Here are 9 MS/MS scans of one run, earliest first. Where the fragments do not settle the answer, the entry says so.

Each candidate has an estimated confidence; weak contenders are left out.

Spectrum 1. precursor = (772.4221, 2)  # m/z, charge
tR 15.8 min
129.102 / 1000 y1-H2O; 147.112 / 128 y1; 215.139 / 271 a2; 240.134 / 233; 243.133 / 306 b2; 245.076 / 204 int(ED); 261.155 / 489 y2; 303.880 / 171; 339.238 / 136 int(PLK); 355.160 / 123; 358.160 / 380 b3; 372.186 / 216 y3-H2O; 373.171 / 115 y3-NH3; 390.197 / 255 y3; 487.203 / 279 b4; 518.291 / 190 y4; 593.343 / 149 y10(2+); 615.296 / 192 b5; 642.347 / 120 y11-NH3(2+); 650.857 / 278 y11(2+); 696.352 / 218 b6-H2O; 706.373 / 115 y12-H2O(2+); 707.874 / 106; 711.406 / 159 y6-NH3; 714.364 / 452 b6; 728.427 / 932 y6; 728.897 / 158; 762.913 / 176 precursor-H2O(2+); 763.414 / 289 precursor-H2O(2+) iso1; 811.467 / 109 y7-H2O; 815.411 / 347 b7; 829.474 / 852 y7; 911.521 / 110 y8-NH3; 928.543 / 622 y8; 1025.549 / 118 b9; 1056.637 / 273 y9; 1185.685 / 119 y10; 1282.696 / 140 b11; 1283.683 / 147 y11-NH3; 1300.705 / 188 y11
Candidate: LEDEKVTPLKENK via the M+1 peak
Confidence in the match: 99%
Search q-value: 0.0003

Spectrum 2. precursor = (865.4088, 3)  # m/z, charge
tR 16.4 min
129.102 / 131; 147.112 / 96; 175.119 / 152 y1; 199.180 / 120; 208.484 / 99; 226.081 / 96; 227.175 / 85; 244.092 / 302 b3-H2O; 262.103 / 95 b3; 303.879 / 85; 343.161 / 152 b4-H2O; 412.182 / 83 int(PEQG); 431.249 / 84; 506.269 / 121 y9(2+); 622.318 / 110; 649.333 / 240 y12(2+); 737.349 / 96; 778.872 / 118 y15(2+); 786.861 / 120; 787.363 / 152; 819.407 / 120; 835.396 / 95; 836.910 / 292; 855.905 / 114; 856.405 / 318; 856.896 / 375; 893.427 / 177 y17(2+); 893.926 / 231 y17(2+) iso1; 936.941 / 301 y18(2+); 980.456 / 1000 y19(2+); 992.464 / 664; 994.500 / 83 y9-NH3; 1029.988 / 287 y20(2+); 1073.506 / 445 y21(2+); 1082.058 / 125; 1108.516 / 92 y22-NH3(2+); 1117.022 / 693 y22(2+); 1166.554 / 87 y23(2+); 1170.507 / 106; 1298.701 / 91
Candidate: SSSVSSVSSTQSGDSAQPEQGRPATR via the M+1 peak
Confidence in the match: 90%
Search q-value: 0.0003

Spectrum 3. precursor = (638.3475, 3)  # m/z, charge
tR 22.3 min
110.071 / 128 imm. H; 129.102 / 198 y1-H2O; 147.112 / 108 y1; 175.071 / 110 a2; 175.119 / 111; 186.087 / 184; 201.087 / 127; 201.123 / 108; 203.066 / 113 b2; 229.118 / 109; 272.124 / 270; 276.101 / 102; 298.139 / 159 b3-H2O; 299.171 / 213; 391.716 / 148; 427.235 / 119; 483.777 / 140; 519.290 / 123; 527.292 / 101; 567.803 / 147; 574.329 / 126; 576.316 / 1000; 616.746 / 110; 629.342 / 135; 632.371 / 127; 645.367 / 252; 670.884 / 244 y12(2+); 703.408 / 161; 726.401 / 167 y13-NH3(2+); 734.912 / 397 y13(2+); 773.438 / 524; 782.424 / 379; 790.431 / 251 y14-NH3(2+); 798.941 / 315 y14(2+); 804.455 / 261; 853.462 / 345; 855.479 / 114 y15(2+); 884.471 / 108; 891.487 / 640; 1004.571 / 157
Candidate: DSLQQSSGRIDIIHSKK via the M+1 peak
Confidence in the match: 90%
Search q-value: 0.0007

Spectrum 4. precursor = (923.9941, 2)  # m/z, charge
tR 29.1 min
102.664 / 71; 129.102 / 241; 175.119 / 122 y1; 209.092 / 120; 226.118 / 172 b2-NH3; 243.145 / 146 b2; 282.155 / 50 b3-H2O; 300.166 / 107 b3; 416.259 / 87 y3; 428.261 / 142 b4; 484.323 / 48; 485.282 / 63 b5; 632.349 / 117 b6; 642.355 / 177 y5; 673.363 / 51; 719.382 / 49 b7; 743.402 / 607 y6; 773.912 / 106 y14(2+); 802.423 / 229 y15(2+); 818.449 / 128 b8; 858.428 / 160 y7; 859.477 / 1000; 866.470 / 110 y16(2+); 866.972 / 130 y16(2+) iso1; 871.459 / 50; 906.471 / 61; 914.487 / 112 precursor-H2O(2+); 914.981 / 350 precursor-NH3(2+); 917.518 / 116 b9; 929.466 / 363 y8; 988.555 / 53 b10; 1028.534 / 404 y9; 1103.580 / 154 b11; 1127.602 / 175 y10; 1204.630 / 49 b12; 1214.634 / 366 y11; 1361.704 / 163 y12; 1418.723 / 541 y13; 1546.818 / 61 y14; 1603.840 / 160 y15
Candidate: NKGKGFSVVADTPELQR via the M+1 peak
Confidence in the match: 99%
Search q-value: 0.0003

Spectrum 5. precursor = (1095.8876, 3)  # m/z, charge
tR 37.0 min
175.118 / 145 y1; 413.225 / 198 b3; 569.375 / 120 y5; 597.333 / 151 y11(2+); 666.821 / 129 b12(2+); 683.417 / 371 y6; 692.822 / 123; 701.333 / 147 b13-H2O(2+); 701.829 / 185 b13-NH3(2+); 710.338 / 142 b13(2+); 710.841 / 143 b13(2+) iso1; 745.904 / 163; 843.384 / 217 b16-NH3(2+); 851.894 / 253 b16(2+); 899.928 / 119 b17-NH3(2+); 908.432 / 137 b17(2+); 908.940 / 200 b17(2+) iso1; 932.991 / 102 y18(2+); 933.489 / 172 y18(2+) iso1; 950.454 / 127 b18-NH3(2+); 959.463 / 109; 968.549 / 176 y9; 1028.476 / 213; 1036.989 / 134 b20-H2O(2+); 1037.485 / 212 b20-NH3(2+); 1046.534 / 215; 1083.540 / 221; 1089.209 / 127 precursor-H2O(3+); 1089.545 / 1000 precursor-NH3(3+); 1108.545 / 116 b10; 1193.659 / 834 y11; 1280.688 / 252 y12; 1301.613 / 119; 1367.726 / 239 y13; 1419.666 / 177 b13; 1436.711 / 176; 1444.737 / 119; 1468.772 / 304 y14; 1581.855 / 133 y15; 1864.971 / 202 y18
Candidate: QRQPPGTQQSHSSPGEITSSPQGLDNPALLR via the M+2 peak
Confidence in the match: 90%
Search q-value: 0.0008

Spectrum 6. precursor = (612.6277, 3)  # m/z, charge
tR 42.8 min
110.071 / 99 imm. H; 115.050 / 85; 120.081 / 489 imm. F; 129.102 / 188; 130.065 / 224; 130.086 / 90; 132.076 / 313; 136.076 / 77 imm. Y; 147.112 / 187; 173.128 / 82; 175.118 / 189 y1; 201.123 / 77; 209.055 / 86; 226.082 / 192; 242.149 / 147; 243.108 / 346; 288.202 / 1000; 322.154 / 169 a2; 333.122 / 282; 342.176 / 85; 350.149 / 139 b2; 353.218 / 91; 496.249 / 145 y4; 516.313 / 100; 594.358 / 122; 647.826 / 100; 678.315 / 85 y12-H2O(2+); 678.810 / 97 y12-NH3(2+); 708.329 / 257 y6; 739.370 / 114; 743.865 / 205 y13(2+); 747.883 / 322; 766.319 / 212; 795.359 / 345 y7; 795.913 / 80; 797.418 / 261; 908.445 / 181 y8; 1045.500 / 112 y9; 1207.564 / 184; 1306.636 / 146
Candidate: FW[Oxidation]LQAEHLSPDASYR
Confidence in the match: 75%

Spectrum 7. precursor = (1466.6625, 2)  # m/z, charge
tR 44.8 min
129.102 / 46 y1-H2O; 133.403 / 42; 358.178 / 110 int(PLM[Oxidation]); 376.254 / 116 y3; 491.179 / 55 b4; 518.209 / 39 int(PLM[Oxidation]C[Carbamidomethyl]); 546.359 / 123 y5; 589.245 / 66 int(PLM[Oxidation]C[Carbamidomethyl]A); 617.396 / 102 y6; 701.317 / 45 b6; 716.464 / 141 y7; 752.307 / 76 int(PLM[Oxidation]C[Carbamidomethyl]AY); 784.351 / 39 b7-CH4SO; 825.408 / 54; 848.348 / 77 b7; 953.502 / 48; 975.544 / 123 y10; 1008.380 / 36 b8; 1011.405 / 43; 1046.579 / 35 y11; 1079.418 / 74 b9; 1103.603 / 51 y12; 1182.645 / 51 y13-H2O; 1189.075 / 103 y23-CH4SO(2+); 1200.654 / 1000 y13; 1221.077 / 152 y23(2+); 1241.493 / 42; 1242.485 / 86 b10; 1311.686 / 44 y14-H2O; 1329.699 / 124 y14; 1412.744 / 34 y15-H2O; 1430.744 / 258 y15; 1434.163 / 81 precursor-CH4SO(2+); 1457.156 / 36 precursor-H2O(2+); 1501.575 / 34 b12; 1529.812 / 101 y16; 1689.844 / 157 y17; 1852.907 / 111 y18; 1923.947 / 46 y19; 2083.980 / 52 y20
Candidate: MTEEPLM[Oxidation]C[Carbamidomethyl]AYC[Carbamidomethyl]VTEPGAGSDVAGIKTK via the M+1 peak
Confidence in the match: 99%
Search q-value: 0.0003

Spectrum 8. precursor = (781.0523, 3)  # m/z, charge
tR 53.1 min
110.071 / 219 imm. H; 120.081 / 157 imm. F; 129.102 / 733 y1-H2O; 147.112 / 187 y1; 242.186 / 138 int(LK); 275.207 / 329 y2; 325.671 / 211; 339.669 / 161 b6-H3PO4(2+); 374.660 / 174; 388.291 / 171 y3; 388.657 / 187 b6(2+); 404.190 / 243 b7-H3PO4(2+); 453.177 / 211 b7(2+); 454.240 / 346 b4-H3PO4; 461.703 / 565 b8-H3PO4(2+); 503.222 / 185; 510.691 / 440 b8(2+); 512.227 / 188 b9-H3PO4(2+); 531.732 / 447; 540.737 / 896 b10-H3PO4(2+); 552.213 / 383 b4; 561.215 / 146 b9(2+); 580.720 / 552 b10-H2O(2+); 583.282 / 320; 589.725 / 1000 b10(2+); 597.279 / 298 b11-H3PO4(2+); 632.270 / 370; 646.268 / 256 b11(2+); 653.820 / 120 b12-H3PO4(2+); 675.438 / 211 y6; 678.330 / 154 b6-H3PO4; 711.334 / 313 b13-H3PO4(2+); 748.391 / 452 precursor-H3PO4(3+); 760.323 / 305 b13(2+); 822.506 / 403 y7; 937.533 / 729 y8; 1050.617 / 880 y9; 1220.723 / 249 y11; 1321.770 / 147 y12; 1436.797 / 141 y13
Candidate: RIS[Phospho]DSHEDTGILDFSSLLKK
Confidence in the match: 80%
Alternatives: RISDS[Phospho]HEDTGILDFSSLLKK 15%
The peaks do not settle the modification site.

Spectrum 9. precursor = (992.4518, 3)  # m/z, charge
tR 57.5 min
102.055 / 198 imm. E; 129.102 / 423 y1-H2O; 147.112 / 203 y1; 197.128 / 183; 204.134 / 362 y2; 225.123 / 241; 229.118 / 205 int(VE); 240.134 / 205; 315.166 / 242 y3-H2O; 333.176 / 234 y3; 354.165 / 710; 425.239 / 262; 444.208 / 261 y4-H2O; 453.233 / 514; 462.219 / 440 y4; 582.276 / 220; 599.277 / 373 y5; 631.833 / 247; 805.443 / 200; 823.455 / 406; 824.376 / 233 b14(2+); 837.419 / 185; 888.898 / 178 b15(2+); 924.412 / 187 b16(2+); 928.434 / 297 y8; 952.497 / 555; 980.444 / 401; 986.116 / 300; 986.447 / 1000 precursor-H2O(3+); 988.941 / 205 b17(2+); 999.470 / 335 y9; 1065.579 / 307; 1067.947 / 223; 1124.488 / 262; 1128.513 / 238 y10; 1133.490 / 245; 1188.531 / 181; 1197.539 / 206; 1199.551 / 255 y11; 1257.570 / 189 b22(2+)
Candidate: QVEQEKC[Trioxidation]ELQAALEEAEASLEHEEGK
Confidence in the match: 15%
Alternatives: QVEQEKC[Trioxidation]EIQAALEEAEASLEHEEGK 15%
I/L variants: identical fragment masses.

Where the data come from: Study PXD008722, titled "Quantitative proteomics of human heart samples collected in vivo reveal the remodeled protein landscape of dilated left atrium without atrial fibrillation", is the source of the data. The sample derives from Homo sapiens. Experimental condition: material: right atrium biopsy; clinical group: mitral valve regurgitation; fraction: 12. Protein cleavage by trypsin. Recorded with HCD fragmentation (instrument: Q Exactive).